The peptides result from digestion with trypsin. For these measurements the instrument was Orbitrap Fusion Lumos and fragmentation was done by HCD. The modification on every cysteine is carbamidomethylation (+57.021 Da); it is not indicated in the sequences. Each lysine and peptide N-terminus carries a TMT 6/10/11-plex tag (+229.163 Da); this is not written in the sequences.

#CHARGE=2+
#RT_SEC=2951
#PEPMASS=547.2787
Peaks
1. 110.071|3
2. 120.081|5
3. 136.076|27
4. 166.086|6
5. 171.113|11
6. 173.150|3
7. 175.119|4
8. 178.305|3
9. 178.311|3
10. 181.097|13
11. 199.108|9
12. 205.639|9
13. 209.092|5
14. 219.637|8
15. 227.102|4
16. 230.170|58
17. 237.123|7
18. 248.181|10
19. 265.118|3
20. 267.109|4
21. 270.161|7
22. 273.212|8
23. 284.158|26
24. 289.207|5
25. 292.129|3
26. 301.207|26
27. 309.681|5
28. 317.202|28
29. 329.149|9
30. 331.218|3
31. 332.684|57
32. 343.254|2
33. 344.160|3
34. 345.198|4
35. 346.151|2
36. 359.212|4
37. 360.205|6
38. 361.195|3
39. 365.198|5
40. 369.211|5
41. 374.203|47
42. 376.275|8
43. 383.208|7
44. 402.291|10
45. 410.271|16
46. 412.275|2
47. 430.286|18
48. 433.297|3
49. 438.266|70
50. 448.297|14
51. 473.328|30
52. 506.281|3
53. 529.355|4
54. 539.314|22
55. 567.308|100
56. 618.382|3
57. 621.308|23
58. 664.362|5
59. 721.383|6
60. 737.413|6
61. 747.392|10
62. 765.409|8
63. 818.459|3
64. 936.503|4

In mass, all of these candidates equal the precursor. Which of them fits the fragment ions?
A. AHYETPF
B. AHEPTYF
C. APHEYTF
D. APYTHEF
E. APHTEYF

AHEPTYF (B).

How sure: 98%
Fragment annotation: 166.086 y1 +F, 329.149 y2 +Y, 301.207 b1 +A, 438.266 b2 +H, 567.308 b3 +E, 664.362 b4 +P, 332.684 b4^2, 765.409 b5 +T, 383.208 b5^2, 747.392 b5-18, 374.203 b5-18^2, 273.212 a1, 410.271 a2, 539.314 a3, 737.413 a5, 171.113 internal PT-28, 181.097 internal PT-18, 199.108 internal PT, 209.092 internal EP-18, 227.102 internal EP, 237.123 internal TY-28, 265.118 internal TY, 267.109 internal HE, 110.071 Imm-H, 120.081 Imm-F, 136.076 Imm-Y, 230.170 whole tag